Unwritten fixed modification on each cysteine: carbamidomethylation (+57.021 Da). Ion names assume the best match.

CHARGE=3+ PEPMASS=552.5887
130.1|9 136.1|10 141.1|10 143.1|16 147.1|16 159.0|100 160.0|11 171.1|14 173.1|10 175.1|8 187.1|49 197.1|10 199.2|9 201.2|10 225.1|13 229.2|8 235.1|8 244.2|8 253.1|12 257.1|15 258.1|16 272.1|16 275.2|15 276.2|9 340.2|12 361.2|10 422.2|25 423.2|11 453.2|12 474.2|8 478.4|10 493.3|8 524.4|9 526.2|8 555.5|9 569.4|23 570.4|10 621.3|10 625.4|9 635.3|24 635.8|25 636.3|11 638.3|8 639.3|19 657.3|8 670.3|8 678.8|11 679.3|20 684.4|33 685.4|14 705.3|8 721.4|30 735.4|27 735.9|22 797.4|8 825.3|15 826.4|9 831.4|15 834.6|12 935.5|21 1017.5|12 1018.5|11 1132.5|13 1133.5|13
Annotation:
- 147.1: y1
- 275.2: y2
- 422.2: y3
- 569.4: y4
- 684.4: y5
- 831.4: y6
- 1017.5: y7
- 1132.5: y8
- 635.8: y9²⁺
- 678.8: y10²⁺
- 453.2: y10³⁺
- 735.4: y11²⁺
- 187.1: b2
- 524.4: b5
- 639.3: b6
- 825.3: b7
- 130.1: y1-NH3
- 257.1: y2-H2O
- 258.1: y2-NH3
- 621.3: b6-H2O
- 272.1: a3
- 797.4: a7
- 570.4: y4 M+1
- 685.4: y5 M+1
- 826.4: b7 M+1
Best match: DALSHDWFDFFQK
Estimated confidence: near certain
Mods: none
Intensity explained: 44%
Bond coverage: 11 of 12
From protein: Peptidase C26 (Nmar_0661, A9A3C8)
Neutral mass: 1654.744 Da
Stretches of unproven order: D1-A2

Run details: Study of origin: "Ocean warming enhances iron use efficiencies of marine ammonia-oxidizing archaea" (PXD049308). The sample analysed here came from Nitrosopumilus maritimus SCM1. The sample: strain: SCM1; material: whole cells; medium: trace metal clean medium with 1 mM ammonia. Digestion: trypsin. For these measurements the instrument was Orbitrap Fusion. Fragment masses are of low resolution, good to about 0.5 m/z.